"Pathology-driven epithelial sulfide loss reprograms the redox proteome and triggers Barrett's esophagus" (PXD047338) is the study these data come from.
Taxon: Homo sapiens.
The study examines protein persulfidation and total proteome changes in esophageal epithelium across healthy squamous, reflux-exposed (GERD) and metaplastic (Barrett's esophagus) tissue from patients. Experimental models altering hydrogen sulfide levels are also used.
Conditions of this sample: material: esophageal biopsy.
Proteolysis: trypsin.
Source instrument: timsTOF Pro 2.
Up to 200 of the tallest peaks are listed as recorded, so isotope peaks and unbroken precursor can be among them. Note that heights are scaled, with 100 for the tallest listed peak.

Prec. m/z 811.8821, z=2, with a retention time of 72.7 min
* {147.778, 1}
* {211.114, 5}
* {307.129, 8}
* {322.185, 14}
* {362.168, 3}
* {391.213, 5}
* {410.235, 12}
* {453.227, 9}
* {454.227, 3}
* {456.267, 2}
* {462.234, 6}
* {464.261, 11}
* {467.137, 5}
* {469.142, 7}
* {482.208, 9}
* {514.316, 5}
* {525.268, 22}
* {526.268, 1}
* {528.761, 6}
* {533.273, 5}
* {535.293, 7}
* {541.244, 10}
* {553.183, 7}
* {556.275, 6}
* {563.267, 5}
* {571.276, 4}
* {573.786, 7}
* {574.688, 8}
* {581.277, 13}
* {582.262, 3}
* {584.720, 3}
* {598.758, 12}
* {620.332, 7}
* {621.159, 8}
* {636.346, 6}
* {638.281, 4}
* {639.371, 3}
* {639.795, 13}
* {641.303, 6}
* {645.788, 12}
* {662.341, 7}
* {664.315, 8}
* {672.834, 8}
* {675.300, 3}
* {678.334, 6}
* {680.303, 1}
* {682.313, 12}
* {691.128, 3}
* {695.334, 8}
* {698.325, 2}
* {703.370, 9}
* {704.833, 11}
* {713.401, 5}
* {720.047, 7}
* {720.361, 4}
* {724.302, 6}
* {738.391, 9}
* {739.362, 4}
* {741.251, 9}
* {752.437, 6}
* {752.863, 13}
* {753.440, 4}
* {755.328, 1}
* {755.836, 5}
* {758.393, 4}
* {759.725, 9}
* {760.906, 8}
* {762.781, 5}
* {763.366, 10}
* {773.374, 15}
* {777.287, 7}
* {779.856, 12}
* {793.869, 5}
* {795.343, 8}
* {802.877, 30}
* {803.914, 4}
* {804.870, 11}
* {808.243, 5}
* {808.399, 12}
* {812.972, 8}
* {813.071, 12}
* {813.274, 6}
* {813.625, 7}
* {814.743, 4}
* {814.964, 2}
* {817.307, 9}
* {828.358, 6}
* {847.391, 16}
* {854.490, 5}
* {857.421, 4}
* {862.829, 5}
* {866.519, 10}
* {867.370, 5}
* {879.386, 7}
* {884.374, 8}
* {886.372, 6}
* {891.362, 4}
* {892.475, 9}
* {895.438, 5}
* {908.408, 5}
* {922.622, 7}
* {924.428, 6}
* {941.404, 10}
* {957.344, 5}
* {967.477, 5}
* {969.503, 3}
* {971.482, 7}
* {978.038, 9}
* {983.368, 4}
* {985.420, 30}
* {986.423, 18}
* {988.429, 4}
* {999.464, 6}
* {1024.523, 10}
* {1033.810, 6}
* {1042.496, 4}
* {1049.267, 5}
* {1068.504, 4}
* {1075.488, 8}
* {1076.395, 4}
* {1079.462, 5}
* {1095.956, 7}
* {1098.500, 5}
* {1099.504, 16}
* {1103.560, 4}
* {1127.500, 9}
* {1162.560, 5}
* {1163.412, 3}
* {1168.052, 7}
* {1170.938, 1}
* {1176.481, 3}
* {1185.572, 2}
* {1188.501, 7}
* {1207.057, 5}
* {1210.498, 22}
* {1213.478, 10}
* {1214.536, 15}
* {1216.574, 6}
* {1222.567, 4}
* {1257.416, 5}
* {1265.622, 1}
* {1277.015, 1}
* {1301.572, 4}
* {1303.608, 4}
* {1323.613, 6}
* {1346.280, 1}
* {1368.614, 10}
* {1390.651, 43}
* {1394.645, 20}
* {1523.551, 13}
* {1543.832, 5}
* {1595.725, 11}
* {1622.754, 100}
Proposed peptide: DLAKD(-h2o)ITSDTSGDFR
Est. probability: 40%
Alternative assignments: D(-h2o)LAKDITSDTSGDFR (35%)
Observed mass: 1621.750 Da
Ion assignments for the first candidate: 322.185 = y2, 581.277 = y5, 682.313 = y6, 884.374 = y8, 985.420 = y9, 1098.500 = y10, 1323.613 = y12, 1394.645 = y13, 525.268 = b5, 1042.496 = b10, 1301.572 = b13, 664.315 = y6-H2O, 541.244 = y10-NH3^2, 410.235 = b4-H2O, 620.332 = b6-H2O, 924.428 = b9-NH3, 462.234 = b9-H2O^2, 556.275 = b11-H2O^2, 802.877 = prec-H2O^2, 1622.754 = prec, 526.268 = b5 M+1, 986.423 = y9 M+1